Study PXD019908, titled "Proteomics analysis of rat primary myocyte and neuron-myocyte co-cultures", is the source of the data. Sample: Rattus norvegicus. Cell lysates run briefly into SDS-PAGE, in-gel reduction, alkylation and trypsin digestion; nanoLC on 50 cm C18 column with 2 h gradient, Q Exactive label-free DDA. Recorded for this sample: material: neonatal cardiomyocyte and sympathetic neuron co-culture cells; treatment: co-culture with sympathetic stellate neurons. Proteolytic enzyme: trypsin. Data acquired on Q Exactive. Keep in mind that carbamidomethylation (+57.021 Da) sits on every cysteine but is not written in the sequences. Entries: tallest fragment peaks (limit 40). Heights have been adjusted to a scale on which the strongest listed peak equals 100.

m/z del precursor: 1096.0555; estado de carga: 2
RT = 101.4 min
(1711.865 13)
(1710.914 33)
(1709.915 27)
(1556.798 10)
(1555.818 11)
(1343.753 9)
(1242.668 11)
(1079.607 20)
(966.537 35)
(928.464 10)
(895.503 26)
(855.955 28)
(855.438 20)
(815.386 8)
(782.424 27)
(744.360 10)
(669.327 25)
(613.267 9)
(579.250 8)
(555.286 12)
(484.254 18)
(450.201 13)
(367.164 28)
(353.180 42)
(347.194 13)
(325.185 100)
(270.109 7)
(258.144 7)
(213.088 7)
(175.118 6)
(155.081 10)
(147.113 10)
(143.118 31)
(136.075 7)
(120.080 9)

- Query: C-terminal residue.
  K, that is, lysine.

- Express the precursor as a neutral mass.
  With 1.00728 as the proton mass, (m/z − 1.00728) × 2 = 2190.096 Da.

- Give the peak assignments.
  - 147.11: y1 +K
- 347.19: y3 +AE
- 484.25: y4 +H
- 555.29: y5 +A
- 669.33: y6 +N
- 782.42: y7 +L
- 895.50: y8 +L
- 966.54: y9 +A
- 1079.61: y10 +L
- 1242.67: y11 +Y
- 1343.75: y12 +T
- 1555.82: y14 +PD
- 1709.92: y16 +PG
- 855.44: y16 2+
- 353.18: b4
- 258.14: y2-H2O
- 155.08: a2
- 213.09: int PD
- 270.11: int GPD
- 367.16: int PGPD
- 136.08: immonium Y
- 1710.91: y16 isotope

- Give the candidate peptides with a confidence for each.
  (-17.03)-QAGIEPGPDTYLALLNAHAEK
Est. probability: 99%

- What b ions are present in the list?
  b4.